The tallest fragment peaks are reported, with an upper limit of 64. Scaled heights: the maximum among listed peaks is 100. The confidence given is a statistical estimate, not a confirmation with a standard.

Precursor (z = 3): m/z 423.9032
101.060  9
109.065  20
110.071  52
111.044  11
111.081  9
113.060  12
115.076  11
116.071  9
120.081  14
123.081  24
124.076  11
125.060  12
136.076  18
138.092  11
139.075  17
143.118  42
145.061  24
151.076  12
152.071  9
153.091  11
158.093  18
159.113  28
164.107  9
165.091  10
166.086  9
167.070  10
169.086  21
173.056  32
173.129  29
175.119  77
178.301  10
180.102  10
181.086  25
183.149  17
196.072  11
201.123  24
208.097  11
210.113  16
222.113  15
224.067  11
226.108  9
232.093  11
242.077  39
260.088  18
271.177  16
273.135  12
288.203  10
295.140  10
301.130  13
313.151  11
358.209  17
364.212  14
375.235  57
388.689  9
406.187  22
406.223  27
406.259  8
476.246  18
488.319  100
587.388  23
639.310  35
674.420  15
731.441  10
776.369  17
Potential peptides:
1) GIIPIHYTAER	highly likely, 90%
PTMs: none; Chemical formula: C58H92N16O16; Theoretical neutral mass: 1268.6877 Da; Error: +0.0 ppm; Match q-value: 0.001; Protein: Pyruvate kinase (O3P69_019659, A0AAW0SXD5)
Fragment ions:
y1: 175.119
H immonium: 110.071
a2: 143.118
y5: 639.310
y4: 476.246
y1-NH3: 158.093
Y immonium: 136.076
y6: 776.369
y6^2: 388.689
Another precursor seems to contribute: DGSVISIR (2+), giving b2 173.056, b3 260.088, y2 288.203, y3 375.235, y4 488.319, y5 587.388, y6 674.420, y7 731.441

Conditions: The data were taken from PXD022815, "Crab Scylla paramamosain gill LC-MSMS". This one is from Scylla paramamosain. Digest: trypsin. Data were collected with HCD fragmentation on Orbitrap Fusion Lumos.